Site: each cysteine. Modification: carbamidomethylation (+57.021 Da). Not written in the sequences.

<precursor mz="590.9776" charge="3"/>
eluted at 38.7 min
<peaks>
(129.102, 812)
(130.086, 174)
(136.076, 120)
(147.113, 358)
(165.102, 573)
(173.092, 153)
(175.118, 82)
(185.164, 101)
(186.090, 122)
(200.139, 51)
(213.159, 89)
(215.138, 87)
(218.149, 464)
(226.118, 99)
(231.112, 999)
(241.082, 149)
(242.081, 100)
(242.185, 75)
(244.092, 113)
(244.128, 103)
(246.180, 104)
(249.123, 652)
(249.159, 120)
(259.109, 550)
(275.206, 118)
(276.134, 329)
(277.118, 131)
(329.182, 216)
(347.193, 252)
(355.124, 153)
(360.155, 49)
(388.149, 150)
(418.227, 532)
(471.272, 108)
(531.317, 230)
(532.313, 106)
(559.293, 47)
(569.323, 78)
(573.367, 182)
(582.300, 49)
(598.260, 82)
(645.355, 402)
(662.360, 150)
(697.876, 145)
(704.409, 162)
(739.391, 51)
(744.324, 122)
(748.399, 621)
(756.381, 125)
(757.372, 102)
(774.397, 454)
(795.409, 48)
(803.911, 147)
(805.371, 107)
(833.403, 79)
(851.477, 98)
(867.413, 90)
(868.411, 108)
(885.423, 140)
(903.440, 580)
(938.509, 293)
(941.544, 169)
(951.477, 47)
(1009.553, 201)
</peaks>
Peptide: FQTAADKASFMGQLKK (near certain)
Elemental formula: C79H127N21O23S
Calculated mass: 1769.9134 Da
Explained intensity: 36%
Backbone bonds with an ion: 11 of 15
Protein: 60S ribosomal protein L3 (A0A7M7HF12)
Species: Nasonia vitripennis
Neutral mass: 1769.911 Da
Peak labels: 129.102 -> y1-18; 748.399 -> y14^2; 259.109 -> b2-17; 147.113 -> y1; 276.134 -> b2; 938.509 -> y8; 1009.553 -> y9; 573.367 -> y5; 130.086 -> y1-17; 704.409 -> y6; 662.360 -> y12^2; 803.911 -> b15-18^2; 697.876 -> y13^2; 275.206 -> y2; 244.128 -> int TAA; 226.118 -> int TAA-18; 851.477 -> y7; 833.403 -> b8; 569.323 -> y10^2; 739.391 -> y14-18^2; 360.155 -> b3-17

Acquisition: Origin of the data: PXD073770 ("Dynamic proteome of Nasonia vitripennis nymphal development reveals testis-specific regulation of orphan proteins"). The sample originates from Nasonia vitripennis. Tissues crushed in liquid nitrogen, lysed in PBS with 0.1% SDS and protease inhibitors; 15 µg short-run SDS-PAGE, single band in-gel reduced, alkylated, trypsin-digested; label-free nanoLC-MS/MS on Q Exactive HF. Digestion of the proteins employed trypsin. Mass spectrometer: Q Exactive HF.